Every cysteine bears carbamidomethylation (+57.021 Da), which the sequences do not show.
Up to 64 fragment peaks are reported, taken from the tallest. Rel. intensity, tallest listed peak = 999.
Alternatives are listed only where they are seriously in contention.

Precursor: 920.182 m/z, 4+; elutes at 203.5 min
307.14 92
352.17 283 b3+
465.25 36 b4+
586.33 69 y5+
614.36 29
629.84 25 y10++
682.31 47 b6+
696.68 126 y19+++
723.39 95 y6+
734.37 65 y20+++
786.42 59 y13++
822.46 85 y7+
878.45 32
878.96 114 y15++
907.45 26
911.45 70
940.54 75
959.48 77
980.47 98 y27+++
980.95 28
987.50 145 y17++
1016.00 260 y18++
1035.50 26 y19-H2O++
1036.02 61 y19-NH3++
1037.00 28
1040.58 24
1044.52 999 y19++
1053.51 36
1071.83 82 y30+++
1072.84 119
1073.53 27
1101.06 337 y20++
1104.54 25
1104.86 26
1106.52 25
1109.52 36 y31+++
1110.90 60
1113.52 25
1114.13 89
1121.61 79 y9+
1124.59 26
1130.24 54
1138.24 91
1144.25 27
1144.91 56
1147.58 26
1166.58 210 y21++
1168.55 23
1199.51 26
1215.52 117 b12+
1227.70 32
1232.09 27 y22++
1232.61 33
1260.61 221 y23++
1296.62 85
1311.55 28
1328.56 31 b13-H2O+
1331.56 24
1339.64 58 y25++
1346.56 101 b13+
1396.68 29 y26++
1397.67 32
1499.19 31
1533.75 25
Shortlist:
#1 GFFLGCGFNSAGMMLGGGCGQELAHWIVHGRPEK 99%
Molecular formula: C162H241N47O44S4 | Theoretical neutral mass: 3676.6948 Da | Share of listed intensity explained: 72% | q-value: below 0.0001 | Species: Mus musculus | Neutral mass: 3676.699 Da | Residues the ladder does not order: G1-F3, G5-C6, S10-A11, G18-C19, G20-Q21, E22-A24, W26-I27, G30-K34

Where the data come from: Sample species: Mus musculus. Conditions of this sample: material: primary hepatocytes; genotype: liver-specific Cluh knockout. Peptides were generated by digestion with trypsin. Spectra were recorded on Q Exactive using HCD fragmentation.